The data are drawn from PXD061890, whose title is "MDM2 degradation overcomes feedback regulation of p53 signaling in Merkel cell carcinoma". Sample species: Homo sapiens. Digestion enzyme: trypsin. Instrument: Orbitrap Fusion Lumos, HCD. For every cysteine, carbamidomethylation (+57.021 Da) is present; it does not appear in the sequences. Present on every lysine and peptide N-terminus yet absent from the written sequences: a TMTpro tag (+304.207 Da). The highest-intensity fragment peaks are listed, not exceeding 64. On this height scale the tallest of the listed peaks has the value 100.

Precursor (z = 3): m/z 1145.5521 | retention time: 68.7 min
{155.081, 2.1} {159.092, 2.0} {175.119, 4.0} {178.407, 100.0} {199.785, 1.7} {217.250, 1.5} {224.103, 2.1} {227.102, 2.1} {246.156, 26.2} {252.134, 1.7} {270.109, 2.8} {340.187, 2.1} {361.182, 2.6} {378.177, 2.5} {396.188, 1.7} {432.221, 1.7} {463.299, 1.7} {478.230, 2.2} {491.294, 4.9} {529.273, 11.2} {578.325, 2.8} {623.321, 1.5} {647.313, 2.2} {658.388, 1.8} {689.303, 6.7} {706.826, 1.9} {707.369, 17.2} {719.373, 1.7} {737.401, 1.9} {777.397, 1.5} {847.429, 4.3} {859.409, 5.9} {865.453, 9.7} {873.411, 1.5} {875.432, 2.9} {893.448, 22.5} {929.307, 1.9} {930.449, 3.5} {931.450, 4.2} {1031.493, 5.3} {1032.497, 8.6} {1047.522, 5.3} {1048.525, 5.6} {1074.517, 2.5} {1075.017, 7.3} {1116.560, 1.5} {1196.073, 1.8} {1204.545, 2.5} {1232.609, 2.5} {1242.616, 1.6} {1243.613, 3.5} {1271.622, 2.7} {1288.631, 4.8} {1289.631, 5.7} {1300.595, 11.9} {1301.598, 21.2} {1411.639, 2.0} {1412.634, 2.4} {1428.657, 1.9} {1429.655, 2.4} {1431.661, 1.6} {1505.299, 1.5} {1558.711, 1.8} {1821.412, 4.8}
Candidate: WSEWPGPSGPPGPELQQPGDTAGLCPADAR
Confidence: secure, 99%
Calculated monoisotopic mass: 3433.6322 Da
Error: +0.7 ppm
Backbone bonds with an ion: 17 of 29
Measured neutral mass: 3433.634 Da
Order taken from the database: P5-G6, P7-G9, P10-Q16, P18-D20, G23-L24
Interpreted peaks:
| m/z | ion |
|---|---|
| 175.119 | y(1) |
| 246.156 | y(2) |
| 361.182 | y(3) |
| 432.221 | y(4) |
| 529.273 | y(5) |
| 689.303 | y(6) |
| 859.409 | y(8) |
| 930.449 | y(9) |
| 1031.493 | y(10) |
| 1300.595 | y(13) |
| 1428.657 | y(14) |
| 491.294 | b(1) |
| 578.325 | b(2) |
| 707.369 | b(3) |
| 893.448 | b(4) |
| 1047.522 | b(6) |
| 1288.631 | b(9) |
| 1411.639 | y(14)-NH3 |
| 875.432 | b(4)-H2O |
| 463.299 | a(1) |
| 865.453 | a(4) |
| 252.134 | internal-PGP |
| 270.109 | internal-PGD |
| 340.187 | internal-PEL |
| 396.188 | internal-PGPSG |
| 478.230 | internal-PPGPE |
| 159.092 | immonium W |
| 1048.525 | b(6) isotope |
| 1289.631 | b(9) isotope |
| 1412.634 | y(14)-NH3 isotope |
| 1429.655 | y(14) isotope |